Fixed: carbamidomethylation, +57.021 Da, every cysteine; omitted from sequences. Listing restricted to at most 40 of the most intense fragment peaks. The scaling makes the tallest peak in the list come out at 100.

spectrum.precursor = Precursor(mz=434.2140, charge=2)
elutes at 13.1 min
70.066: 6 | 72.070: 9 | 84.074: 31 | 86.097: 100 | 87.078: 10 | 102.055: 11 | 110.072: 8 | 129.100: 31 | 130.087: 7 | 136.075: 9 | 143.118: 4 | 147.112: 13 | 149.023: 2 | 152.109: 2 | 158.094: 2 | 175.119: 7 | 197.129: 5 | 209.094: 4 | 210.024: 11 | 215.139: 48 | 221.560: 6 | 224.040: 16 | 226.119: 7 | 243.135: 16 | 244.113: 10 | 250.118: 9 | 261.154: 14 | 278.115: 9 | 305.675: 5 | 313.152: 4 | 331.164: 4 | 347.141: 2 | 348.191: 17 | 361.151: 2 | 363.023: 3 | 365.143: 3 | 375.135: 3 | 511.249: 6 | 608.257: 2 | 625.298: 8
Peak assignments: 147.112 -> y1; 261.154 -> y2; 348.191 -> y3; 511.249 -> y4; 625.298 -> y5; 313.152 -> y5^2+; 243.135 -> b2; 130.087 -> y1-17; 331.164 -> y3-17; 608.257 -> y5-17; 215.139 -> a2; 250.118 -> internal-NY-28; 278.115 -> internal-NY; 86.097 -> imm L/I; 102.055 -> imm E; 136.075 -> imm Y
Call: LENYSNK, secure, 99%
Molecular formula: C37H58N10O14 | Calculated mass: 866.4134 Da | Error: +0.1 ppm | Backbone bonds with an ion: 5 of 6

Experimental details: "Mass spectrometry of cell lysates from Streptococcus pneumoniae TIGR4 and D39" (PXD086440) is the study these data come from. The study's record names Streptococcus pneumoniae TIGR4 and Streptococcus pneumoniae D39. Recorded for this sample: strain: TIGR4; genotype: wild type; material: cell lysate; extract: size-exclusion fractions 4-5, >10 kDa, SDS-PAGE band. Proteins were proteolysed with trypsin. Instrument of acquisition: Q Exactive HF.